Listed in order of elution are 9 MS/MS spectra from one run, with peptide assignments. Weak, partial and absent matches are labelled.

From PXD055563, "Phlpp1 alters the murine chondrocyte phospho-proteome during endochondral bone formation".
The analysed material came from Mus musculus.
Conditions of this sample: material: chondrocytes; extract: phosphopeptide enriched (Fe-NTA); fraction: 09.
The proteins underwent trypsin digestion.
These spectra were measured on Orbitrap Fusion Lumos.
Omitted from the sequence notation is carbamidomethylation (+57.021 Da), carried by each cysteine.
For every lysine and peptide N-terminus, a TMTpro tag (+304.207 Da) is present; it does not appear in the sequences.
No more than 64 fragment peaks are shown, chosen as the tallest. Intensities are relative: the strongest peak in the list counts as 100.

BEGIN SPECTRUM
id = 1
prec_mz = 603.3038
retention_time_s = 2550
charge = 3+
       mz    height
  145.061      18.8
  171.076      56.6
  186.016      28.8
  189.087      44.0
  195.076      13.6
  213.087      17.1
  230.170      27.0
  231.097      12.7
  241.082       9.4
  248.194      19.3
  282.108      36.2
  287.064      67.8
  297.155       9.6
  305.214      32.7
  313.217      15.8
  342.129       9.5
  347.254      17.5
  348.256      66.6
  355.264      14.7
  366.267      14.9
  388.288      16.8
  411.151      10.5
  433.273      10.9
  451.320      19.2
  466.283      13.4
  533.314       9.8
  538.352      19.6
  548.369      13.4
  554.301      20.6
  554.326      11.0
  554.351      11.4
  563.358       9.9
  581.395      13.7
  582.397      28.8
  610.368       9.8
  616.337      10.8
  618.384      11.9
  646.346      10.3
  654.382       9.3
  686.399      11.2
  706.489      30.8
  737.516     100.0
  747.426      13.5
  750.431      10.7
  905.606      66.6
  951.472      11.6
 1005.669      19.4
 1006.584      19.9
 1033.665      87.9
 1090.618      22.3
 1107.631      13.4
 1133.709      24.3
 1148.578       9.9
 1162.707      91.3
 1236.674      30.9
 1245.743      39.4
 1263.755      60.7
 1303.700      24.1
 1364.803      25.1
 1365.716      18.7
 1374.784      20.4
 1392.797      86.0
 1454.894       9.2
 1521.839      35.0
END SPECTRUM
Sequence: KPAQETEETS[Phospho]
ID confidence: 70%
Other candidates: KPAQETEET[Phospho]S (25%)
Too few site-determining ions to place the modification firmly.
Neutral mass: 1806.890 Da
Peak identities under the best match:
186.016 y1
189.087 y2-H3PO4
213.087 internal ET-H2O
231.097 internal ET
287.064 y2
297.155 internal PAQ
305.214 cleaved tag
737.516 b1
905.606 b3
1005.669 a4
1033.665 b4
1162.707 b5
1245.743 b6-H2O
1263.755 b6
1364.803 a7
1374.784 b7-H2O
1392.797 b7
1521.839 b8

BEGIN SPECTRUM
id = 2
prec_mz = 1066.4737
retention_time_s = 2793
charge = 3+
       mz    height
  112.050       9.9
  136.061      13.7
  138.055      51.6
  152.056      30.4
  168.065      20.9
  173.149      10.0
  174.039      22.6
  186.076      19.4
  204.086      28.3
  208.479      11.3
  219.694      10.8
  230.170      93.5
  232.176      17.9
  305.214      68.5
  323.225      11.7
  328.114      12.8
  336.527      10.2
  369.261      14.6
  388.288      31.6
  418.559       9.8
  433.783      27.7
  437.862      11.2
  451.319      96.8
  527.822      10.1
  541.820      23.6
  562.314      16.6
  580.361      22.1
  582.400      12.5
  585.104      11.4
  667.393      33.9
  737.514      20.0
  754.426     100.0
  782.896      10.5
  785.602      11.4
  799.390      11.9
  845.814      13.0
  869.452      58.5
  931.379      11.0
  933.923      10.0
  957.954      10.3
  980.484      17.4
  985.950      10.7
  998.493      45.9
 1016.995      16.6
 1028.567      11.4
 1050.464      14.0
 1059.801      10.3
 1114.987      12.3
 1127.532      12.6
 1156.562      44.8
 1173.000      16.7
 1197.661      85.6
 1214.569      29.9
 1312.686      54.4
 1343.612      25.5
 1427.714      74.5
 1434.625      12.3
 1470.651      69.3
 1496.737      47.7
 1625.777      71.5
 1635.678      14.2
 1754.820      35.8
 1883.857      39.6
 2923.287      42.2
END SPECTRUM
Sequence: KESEDDDS[Phospho]EEESEEDSSEK isolated at M+2
ID confidence: 99%
Other candidates: none close
Neutral mass: 3196.399 Da (M+2 peak)
Peak identities:
305.214 cleaved tag
369.261 b1^2+
433.783 b2^2+
451.319 y1
541.820 b4^2+
580.361 y2
667.393 y3
737.514 b1
754.426 y4
869.452 y5
980.484 y6-H2O
985.950 b12-H3PO4^2+
998.493 y6
1050.464 b13-H3PO4^2+
1059.801 precursor-H2O^3+
1114.987 b14-H3PO4^2+
1127.532 y7
1197.661 b5
1214.569 y8
1312.686 b6
1343.612 y9
1427.714 b7
1496.737 b8-H3PO4
1625.777 b9-H3PO4
1754.820 b10-H3PO4
1883.857 b11-H3PO4

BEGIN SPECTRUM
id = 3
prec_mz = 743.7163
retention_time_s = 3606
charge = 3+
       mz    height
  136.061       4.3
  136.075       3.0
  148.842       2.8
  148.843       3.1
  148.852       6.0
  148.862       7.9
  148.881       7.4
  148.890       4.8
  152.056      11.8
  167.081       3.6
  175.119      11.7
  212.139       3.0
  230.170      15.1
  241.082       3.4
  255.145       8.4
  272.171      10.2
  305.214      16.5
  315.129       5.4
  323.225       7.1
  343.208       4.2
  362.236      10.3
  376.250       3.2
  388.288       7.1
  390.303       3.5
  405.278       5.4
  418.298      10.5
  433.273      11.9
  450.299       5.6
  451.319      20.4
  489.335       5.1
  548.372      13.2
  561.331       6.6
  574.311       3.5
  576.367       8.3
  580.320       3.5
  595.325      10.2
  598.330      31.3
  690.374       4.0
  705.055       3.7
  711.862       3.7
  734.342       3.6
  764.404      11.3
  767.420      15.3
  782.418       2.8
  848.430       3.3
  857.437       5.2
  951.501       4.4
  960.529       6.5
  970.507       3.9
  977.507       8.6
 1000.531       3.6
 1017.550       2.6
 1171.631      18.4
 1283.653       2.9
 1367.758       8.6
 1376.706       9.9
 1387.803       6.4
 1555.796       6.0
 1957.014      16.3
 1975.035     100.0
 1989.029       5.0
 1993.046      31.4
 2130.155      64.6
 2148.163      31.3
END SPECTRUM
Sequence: LASPSAEGPPRPS[Phospho]PGTAPR
ID confidence: 99%
Other candidates: none close
Neutral mass: 2228.127 Da
Peak identities:
175.119 y1
255.145 y2-NH3
272.171 y2
305.214 cleaved tag
343.208 y3
390.303 a1
418.298 b1
489.335 b2
548.372 a3
576.367 b3
580.320 y6-H2O
598.330 y6
764.404 y8-H3PO4
767.420 b13-H3PO4^2+
857.437 y18-H3PO4^2+
960.529 b7
1017.550 b8
1171.631 y12-H3PO4
1367.758 b11
1555.796 y16-H3PO4

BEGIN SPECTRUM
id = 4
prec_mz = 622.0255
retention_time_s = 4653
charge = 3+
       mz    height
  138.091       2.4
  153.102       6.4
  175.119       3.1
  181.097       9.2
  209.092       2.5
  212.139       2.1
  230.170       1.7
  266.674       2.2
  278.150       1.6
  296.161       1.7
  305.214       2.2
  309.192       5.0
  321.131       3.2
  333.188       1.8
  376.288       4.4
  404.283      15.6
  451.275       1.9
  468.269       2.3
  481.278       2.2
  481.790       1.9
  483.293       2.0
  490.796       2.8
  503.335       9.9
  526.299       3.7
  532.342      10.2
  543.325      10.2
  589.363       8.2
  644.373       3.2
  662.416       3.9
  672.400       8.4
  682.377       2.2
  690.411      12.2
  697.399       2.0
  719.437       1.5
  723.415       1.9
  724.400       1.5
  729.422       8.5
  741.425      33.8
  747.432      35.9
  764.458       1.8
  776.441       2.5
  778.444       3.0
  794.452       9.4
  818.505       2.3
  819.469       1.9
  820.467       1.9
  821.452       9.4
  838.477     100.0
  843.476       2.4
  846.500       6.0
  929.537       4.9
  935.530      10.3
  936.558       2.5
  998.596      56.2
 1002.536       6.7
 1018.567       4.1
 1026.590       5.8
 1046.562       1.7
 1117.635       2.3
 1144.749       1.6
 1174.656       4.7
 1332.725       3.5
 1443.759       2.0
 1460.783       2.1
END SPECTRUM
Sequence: VQGTGVT[Dehydrated]PPPTPLGTR
ID confidence: 90%
Other candidates: none close
Neutral mass: 1863.055 Da
Peak identities:
153.102 internal T[Dehydrated]P-CO
175.119 y1
181.097 internal T[Dehydrated]P
278.150 internal T[Dehydrated]PP
296.161 internal PPT
305.214 cleaved tag
333.188 y3
376.288 a1
404.283 b1
468.269 y9^2+
526.299 y5-NH3
532.342 b2
543.325 y5
589.363 b3
644.373 y6
662.416 a4
672.400 b4-H2O
690.411 b4
719.437 a5
723.415 y7-H2O
724.400 y7-NH3
729.422 b5-H2O
741.425 y7
747.432 b5
818.505 a6
820.467 y8-H2O
821.452 y8-NH3
838.477 y8
846.500 b6
929.537 b7
935.530 y9
998.596 a8
1018.567 y10
1026.590 b8
1117.635 y11
1174.656 y12
1332.725 y14
1443.759 y15-NH3
1460.783 y15

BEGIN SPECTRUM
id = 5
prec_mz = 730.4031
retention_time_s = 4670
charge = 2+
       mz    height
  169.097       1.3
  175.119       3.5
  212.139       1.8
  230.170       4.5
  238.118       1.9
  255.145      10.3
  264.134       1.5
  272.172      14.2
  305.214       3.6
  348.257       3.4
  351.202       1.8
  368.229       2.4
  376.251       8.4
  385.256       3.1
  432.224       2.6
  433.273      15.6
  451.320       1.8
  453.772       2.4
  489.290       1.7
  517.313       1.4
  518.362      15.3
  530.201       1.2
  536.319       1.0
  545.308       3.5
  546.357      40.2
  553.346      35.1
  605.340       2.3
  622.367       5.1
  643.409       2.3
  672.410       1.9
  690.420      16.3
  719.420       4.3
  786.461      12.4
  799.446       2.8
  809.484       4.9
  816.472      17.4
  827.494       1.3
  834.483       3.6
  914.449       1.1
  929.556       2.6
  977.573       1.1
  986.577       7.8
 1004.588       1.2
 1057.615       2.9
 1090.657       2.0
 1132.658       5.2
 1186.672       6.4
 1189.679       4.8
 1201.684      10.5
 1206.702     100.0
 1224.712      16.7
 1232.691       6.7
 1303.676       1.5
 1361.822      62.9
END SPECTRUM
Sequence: AGLPPS[Phospho]PALPR
ID confidence: 99%
Other candidates: none close
Neutral mass: 1458.792 Da
Peak identities:
169.097 internal PA
175.119 y1
255.145 y2-NH3
272.172 y2
305.214 cleaved tag
348.257 a1
368.229 y3-NH3
376.251 b1
385.256 y3
433.273 b2
518.362 a3
530.201 internal PPS[Phospho]PA
536.319 y5-NH3
546.357 b3
553.346 y5
622.367 y6-H3PO4
643.409 b4
719.420 y7-H3PO4
809.484 b6-H3PO4
816.472 y8-H3PO4
914.449 y8
929.556 y9-H3PO4
977.573 b8-H3PO4
986.577 y10-H3PO4
1090.657 b9-H3PO4

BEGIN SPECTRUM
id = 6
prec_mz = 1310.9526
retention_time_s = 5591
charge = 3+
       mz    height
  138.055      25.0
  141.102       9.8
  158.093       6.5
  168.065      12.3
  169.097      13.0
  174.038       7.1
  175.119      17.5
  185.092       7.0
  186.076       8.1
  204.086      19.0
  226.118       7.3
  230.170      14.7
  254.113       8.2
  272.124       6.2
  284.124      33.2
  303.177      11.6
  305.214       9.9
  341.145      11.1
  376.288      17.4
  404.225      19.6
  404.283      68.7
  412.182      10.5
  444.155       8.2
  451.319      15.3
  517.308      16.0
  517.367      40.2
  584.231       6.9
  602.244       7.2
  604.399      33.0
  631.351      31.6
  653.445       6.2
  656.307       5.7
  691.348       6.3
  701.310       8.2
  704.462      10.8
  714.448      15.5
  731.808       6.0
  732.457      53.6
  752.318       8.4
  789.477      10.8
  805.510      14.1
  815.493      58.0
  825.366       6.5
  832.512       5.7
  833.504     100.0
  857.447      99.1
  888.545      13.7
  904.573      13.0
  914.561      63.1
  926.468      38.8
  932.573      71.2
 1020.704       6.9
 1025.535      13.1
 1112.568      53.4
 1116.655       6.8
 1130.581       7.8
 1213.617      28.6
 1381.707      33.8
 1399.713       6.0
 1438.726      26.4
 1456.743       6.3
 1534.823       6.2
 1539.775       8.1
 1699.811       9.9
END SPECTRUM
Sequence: VLSQTVPSSGTNGVSMPADCTGPATSVS[Phospho]PENLTQR isolated at M+1
ID confidence: 99%
Other candidates: none close
Neutral mass: 3929.836 Da (M+1 peak)
Peak identities:
141.102 internal PA-CO
158.093 y1-NH3
169.097 internal PA
175.119 y1
185.092 internal PS
226.118 internal GPA
254.113 internal PSS-H2O
272.124 internal PSS
284.124 internal PAD
303.177 y2
305.214 cleaved tag
341.145 internal PEN
376.288 a1
404.225 y3
404.283 b1
444.155 internal PADC
517.308 y4
517.367 b2
604.399 b3
631.351 y5
704.462 a4
714.448 b4-H2O
732.457 b4
805.510 a5
815.493 b5-H2O
833.504 b5
857.447 y7
904.573 a6
914.561 b6-H2O
926.468 y8-H3PO4
932.573 b6
1025.535 y9-H3PO4
1112.568 y10-H3PO4
1116.655 b8
1213.617 y11-H3PO4
1381.707 y13-H3PO4
1438.726 y14-H3PO4
1539.775 y15-H3PO4
1699.811 y16-H3PO4

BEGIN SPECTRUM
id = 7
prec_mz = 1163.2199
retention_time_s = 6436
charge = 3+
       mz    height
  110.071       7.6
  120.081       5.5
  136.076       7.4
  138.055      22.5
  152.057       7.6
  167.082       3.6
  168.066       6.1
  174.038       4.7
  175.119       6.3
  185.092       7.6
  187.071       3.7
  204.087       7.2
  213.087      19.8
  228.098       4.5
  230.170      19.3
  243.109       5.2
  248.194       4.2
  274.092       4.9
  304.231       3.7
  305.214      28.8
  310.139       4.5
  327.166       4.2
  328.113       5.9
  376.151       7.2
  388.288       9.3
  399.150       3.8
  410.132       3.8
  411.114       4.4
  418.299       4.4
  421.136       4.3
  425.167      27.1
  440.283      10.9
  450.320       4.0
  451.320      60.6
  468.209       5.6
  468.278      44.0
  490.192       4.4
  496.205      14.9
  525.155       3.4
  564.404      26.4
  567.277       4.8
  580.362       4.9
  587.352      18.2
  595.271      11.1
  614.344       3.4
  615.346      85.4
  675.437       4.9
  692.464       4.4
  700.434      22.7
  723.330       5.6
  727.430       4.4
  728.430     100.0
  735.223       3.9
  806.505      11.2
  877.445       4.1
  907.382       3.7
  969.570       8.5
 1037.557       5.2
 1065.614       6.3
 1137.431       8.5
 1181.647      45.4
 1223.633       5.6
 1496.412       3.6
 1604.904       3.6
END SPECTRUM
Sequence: YFLPPDDAVQSDDDS[Phospho]GTVPDYNQLK
ID confidence: 35%
Other candidates: YFLPPDDAVQS[Phospho]DDDSGTVPDYNQLK (35%); YFLPPDDAVQSDDDSGT[Phospho]VPDYNQLK (20%)
Too few site-determining ions to place the modification firmly.
Neutral mass: 3486.638 Da
Peak identities under the best match:
120.081 F immonium
136.076 Y immonium
185.092 internal PD-CO
187.071 internal DA
213.087 internal PD
243.109 internal NQ
305.214 cleaved tag
310.139 internal PPD
328.113 internal PDD
376.151 internal PDY
399.150 internal PDDA
425.167 internal PPDD
440.283 a1
451.320 y1
468.278 b1
490.192 internal PDYN
496.205 internal PPDDA
564.404 y2
587.352 a2
595.271 internal PPDDAV
615.346 b2
675.437 y3-NH3
692.464 y3
700.434 a3
728.430 b3
806.505 y4
969.570 y5
1037.557 b6
1181.647 y7
1223.633 b8

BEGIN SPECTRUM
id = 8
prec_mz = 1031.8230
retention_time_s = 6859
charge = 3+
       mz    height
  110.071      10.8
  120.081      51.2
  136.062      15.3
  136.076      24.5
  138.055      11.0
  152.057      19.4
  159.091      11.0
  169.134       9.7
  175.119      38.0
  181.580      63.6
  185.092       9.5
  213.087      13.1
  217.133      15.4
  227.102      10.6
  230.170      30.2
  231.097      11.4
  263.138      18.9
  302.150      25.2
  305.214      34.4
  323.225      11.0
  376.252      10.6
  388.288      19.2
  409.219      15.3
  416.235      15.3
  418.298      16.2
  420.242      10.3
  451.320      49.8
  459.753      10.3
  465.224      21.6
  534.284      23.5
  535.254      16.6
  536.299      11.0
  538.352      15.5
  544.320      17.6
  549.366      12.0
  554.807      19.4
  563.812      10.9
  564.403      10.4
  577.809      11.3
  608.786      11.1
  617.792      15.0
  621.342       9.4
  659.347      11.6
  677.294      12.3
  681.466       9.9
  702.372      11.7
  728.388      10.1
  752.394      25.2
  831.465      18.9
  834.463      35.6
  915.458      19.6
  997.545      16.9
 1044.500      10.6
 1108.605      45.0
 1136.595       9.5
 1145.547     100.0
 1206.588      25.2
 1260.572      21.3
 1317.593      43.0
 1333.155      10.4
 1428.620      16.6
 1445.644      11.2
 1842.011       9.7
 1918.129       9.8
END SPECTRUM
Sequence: S[Phospho]RSVDSAFPFGLQGN[Deamidated]TEYLTEFSR
ID confidence: 90%
Other candidates: none close
Neutral mass: 3092.447 Da
Peak identities:
120.081 F immonium
136.076 Y immonium
175.119 y1
302.150 internal PFG
305.214 cleaved tag
409.219 y3
416.235 b5-H3PO4^2+
459.753 b6-H3PO4^2+
465.224 b5^2+
535.254 b7-H2O^2+
608.786 b8-H2O^2+
617.792 b8^2+
752.394 y6
831.465 b5-H3PO4
915.458 y7
1044.500 y8
1136.595 b8-H3PO4
1145.547 y9
1260.572 y10
1317.593 y11
1428.620 y12-NH3
1445.644 y12

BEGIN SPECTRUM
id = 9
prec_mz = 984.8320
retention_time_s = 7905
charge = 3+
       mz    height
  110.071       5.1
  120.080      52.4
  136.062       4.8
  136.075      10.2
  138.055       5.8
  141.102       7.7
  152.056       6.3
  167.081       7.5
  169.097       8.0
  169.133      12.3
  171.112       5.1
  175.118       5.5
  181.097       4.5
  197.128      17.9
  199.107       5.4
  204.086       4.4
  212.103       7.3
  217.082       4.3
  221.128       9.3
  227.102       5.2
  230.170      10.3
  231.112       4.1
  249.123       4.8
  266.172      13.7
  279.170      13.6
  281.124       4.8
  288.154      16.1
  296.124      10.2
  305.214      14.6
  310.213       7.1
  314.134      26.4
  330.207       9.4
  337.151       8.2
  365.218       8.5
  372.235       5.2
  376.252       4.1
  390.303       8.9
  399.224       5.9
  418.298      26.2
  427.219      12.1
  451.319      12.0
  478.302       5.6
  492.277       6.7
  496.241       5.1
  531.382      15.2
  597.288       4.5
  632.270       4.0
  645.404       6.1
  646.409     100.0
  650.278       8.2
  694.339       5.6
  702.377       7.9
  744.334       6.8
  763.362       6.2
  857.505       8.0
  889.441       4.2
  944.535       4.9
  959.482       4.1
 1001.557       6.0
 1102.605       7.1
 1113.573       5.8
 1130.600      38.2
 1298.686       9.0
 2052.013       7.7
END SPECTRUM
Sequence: ILDPNSGEPAPVLSS[Phospho]PTPTDLSTFL
ID confidence: 30%
Other candidates: ILDPNSGEPAPVLSSPT[Phospho]PTDLSTFL (30%); ILDPNSGEPAPVLSSPTPTDLS[Phospho]TFL (10%); ILDPNSGEPAPVLS[Phospho]SPTPTDLSTFL (5%)
Too few site-determining ions to place the modification firmly.
Neutral mass: 2951.474 Da
Peak identities under the best match:
120.080 F immonium
141.102 internal PA-CO
169.097 internal PA
169.133 internal PV-CO
171.112 internal PT-CO
181.097 internal PT-H2O
197.128 internal PV
199.107 internal PT
212.103 internal PN
217.082 internal TD
221.128 internal TF-CO
227.102 internal EP
231.112 internal TF-H2O
249.123 internal TF
279.170 y2
296.124 internal PTD-H2O
305.214 cleaved tag
310.213 internal PVL
314.134 internal PTD
365.218 internal PAPV
390.303 a1
418.298 b1
427.219 internal PTDL
478.302 internal PAPVL
531.382 b2
646.409 b3
857.505 b5
944.535 b6
1001.557 b7
1102.605 a8
1113.573 b8-NH3
1130.600 b8
1298.686 b10